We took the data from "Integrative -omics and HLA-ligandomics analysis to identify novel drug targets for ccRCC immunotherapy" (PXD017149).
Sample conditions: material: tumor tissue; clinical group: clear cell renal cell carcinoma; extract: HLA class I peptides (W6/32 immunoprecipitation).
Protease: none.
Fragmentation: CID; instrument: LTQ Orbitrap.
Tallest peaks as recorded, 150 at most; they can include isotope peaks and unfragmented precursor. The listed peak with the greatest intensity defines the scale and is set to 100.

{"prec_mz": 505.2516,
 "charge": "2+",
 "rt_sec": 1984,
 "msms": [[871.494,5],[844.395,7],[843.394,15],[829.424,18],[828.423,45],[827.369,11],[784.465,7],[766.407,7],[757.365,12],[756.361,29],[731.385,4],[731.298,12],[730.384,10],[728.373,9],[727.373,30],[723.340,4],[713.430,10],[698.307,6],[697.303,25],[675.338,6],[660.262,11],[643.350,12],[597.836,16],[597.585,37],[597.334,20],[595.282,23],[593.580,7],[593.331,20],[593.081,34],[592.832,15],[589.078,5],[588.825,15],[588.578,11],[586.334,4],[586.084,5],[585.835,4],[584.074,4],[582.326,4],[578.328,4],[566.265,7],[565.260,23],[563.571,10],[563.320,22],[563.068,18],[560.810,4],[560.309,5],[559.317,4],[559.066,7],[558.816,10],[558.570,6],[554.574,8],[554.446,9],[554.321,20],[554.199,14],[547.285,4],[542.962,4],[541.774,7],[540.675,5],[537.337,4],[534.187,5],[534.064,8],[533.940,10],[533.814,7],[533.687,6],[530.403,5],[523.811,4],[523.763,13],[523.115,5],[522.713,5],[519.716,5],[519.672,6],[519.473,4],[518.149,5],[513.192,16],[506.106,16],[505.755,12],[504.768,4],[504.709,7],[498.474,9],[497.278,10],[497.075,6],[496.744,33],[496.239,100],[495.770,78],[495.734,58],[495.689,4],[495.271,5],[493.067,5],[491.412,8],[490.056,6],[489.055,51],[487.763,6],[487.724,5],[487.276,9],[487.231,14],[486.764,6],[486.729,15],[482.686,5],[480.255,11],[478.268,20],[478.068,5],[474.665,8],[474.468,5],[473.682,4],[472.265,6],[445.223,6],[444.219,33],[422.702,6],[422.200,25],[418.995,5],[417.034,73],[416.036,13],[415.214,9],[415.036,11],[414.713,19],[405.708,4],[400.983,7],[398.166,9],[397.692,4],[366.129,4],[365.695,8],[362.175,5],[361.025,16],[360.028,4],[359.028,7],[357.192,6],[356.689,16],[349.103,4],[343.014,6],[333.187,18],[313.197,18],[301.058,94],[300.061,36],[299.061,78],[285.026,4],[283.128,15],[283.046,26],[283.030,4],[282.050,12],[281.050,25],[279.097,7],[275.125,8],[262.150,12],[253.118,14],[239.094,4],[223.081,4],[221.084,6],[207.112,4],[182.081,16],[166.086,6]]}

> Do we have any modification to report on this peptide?
The answer is no.

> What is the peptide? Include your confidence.
GVRPSTETY
Posterior probability: 90%

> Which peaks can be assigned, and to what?
182.081: y_1
283.128: y_2
313.197: b_3
405.708: b_8-18^2
414.713: b_8^2
415.214: b_8^2 isotope
480.255: b_5-17
497.278: b_5
697.303: y_6
698.307: y_6 isotope
727.373: b_7
728.373: b_7 isotope
828.423: b_8
829.424: b_8 isotope

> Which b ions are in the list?
b3, b5, b7 and b8.

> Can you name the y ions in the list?
y1, y2 and y6.

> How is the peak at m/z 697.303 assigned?
m/z 697.303 corresponds to y_6, i.e. the last 6 residues (PSTETY), charge 1+.

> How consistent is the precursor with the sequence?
+1.0 ppm, based on a calculated m/z of 505.2511.